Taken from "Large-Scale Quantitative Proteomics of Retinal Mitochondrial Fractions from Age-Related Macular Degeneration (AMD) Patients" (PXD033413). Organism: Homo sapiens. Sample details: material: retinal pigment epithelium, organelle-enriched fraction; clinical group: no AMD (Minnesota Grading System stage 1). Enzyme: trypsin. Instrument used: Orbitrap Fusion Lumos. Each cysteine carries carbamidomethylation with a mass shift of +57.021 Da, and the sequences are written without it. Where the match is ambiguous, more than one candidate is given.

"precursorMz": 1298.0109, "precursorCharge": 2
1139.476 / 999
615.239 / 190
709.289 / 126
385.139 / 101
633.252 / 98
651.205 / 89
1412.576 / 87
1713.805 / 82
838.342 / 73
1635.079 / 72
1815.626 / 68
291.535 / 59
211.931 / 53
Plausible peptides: {"(-17.03)-QTGDFTFECNCLPGFEGSTCER": "90%"}
PTMs: cyclisation to pyroglutamate on the N-terminus
Calculated mass: 2594.0148 Da
Intensity explained: 80%
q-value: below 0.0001
Taxon: Homo sapiens
Order not shown by the fragments: Q1-D4, F5-T6, F7-N10, C11-L12, P13-F15, G17-R22
Fragment matches: 385.139 b4, 615.239 b6-18, 633.252 b6, 709.289 y6, 838.342 y7, 1139.476 y10, 1412.576 y12